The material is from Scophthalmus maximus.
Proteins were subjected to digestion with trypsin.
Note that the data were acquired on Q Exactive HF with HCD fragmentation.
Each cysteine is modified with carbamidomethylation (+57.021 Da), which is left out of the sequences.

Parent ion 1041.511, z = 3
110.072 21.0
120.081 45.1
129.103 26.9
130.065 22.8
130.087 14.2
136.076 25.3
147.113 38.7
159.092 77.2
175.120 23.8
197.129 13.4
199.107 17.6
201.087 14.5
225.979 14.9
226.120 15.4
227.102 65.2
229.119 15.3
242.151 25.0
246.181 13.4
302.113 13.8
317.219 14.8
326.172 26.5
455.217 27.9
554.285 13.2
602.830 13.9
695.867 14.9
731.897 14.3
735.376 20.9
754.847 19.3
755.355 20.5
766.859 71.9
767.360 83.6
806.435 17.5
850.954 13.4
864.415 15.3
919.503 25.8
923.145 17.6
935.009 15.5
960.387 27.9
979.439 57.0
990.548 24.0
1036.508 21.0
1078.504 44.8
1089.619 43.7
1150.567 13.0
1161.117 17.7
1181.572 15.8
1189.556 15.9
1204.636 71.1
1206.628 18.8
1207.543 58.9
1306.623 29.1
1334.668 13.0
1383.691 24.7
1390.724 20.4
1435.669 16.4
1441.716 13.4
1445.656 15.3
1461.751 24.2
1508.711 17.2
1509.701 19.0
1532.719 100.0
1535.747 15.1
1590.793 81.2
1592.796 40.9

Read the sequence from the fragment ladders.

With a charge of 3+, the precursor at m/z 1041.511 amounts to 3121.511 Da as a neutral molecule.

y ladder (C-terminus first), start = water + proton (19.018):
y1 147.113: +128.095 = K
y2 246.181: +99.068 = V
y3 317.219: +71.038 = A
y 735.376: +418.157 = a gap that this step does not resolve
y 864.415: +129.039 = E
y 979.439: +115.024 = D
y 1078.504: +99.065 = V
y 1207.543: +129.039 = E
y 1306.623: +99.080 = V
y 1435.669: +129.046 = E
y 1532.719: +97.050 = P
End of the y ladder to MH+: 1589.80 = a gap that this step does not resolve

Here is the b series, read from the N-terminus and starting from a proton (1.007):
b2 242.151: +241.144 = a mass that would fit L/I + Q
b 806.435: +564.284 = a gap that this step does not resolve
b 919.503: +113.068 = L/I
b 990.548: +71.045 = A
b 1089.619: +99.071 = V
b 1204.636: +115.017 = D
b 1390.724: +186.088 = W
b 1461.751: +71.027 = A
b 1590.793: +129.042 = E

Result: [241.144][564.284]LAVDWAEPEVEVDE[418.157]AVK, incomplete where a mass is shown. L stands for leucine or isoleucine, which have the same mass.

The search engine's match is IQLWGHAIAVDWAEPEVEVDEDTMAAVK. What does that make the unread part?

IQ accounts for the 241.144 gap (calc. 241.143).
LWGHA accounts for the 564.284 gap (calc. 564.281).
DTMA accounts for the 418.157 gap (calc. 418.152).
Total: 3121.507 Da calculated, 3121.511 Da from the precursor.

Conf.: confident, 99%
Assignments: 1532.719: y14, 767.360: y14²⁺ M+1, 1590.793: b14, 159.092: imm(W), 766.859: y14²⁺, 1204.636: b11, 227.102: internal EP, 1207.543: y11, 979.439: y9, 1078.504: y10, 1089.619: b10, 147.113: y1, 1306.623: y12, 455.217: internal EPEV, 129.103: y1-H2O, 326.172: internal PEV, 919.503: b8, 242.151: b2, 1461.751: b13, 990.548: b9, 110.072: imm(H), 735.376: y7, 1390.724: b12, 199.107: internal EP-CO, 806.435: b7, 1435.669: y13, 1189.556: y11-H2O, 229.119: internal EV, 864.415: y8, 695.867: b12²⁺, 317.219: y3, 201.087: internal AE, 130.087: y1-NH3, 602.830: b11²⁺, 302.113: internal DW, 246.181: y2, 554.285: internal PEVEV